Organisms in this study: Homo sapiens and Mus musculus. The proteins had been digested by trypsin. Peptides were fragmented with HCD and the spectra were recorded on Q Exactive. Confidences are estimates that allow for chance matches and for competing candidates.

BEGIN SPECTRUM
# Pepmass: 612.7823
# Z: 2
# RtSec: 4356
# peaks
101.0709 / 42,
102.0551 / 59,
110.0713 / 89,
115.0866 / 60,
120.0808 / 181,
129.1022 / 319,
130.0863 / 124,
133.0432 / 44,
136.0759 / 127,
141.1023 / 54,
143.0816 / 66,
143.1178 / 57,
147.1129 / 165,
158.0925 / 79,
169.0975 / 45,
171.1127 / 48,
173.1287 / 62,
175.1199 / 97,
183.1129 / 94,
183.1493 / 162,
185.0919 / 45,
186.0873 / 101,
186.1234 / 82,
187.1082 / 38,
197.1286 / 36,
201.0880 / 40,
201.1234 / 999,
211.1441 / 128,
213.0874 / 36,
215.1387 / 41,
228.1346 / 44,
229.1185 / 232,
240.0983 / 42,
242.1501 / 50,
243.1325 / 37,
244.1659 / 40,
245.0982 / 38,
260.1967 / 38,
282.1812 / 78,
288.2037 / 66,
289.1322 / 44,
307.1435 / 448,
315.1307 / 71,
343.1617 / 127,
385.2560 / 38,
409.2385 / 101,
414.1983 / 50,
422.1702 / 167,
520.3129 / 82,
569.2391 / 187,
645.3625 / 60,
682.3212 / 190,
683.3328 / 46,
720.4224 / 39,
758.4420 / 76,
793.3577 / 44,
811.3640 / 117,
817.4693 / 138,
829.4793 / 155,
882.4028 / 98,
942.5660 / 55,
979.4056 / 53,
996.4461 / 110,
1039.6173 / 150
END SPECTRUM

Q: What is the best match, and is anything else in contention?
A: DLNAELFDC(+57.02)K
Match confidence: very high, 99%
Runners-up: none close

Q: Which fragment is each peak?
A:
- 102.0551: imm. E
- 120.0808: imm. F
- 129.1022: y1-H2O
- 130.0863: y1-NH3
- 133.0432: imm. C(cam)
- 147.1129: y1
- 158.0925: int(NA-CO)
- 186.0873: int(NA)
- 201.0880: int(AE)
- 201.1234: a2
- 215.1387: int(EL-CO)
- 228.1346: int(LN)
- 229.1185: b2
- 243.1325: int(EL)
- 289.1322: y2-H2O
- 307.1435: y2
- 315.1307: int(NAE)
- 343.1617: b3
- 414.1983: b4
- 422.1702: y3
- 569.2391: y4
- 682.3212: y5
- 793.3577: y6-H2O
- 811.3640: y6
- 882.4028: y7
- 996.4461: y8